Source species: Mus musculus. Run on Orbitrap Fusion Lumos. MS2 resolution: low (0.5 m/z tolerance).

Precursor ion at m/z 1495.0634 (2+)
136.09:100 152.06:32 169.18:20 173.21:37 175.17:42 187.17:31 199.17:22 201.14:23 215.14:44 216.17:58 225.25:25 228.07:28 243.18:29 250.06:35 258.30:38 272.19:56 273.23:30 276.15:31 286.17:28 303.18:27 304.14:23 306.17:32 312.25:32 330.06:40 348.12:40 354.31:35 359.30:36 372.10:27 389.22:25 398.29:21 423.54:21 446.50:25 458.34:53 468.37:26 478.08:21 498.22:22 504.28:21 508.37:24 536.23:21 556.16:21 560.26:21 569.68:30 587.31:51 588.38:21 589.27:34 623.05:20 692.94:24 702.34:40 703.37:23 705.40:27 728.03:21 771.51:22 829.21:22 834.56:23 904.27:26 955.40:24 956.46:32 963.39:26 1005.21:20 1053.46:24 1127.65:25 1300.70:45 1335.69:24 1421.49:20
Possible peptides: unassigned
Precursor neutral mass: 2988.112 Da